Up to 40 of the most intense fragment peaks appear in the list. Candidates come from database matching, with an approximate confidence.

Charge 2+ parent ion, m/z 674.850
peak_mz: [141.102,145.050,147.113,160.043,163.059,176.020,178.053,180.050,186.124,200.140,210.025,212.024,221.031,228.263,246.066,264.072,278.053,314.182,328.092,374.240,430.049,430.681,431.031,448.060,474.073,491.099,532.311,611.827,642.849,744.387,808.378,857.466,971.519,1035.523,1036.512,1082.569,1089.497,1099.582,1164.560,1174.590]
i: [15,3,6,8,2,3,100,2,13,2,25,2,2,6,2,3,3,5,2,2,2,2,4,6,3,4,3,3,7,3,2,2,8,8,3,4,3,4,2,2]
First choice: [Carbamidomethyl]-KQNLM[Oxidation]EGTNIK (0.30) or K[Carbamidomethyl]QNLM[Oxidation]EGTNIK (0.10) or something unlisted (0.60)
The site of the modification is ambiguous.
Neutral mass: 1347.685 Da
What each peak is (best match): 186.124 is b1 | 1035.523 is y9 | 971.519 is y9-CH4SO | 642.849 is p-CH4SO^2+ | 147.113 is y1 | 314.182 is b2 | 1099.582 is y10-CH4SO | 744.387 is y7-CH4SO | 532.311 is y5 | 1089.497 is b9 | 808.378 is y7 | 374.240 is y3

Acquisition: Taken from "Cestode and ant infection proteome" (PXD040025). Species: Temnothorax nylanderi. The digesting enzyme was trypsin. Mass spectrometer: Q Exactive HF. Fragmentation method: HCD.